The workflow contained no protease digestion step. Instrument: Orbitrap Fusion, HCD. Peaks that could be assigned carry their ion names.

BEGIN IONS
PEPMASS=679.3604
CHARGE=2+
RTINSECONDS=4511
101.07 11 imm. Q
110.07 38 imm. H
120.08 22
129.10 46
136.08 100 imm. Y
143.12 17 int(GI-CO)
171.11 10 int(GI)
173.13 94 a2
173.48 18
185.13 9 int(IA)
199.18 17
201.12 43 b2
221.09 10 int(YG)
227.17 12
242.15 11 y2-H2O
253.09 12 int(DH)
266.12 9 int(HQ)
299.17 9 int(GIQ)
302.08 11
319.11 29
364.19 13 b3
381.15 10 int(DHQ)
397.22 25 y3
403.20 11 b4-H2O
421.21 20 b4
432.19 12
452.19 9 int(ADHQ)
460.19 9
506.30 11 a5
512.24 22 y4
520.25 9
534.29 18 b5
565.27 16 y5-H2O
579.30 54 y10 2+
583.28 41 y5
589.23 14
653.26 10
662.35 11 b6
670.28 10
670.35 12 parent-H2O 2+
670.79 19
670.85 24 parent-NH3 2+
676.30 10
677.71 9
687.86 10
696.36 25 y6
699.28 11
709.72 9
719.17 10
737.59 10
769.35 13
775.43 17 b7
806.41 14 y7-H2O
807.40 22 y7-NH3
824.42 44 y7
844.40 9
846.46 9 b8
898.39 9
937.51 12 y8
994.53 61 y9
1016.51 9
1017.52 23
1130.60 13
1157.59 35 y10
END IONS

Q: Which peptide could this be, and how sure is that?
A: {"SLYGIQIADHQL": "secure"}

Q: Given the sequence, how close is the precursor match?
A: The error is +1.8 ppm, given a calculated m/z of 679.3592.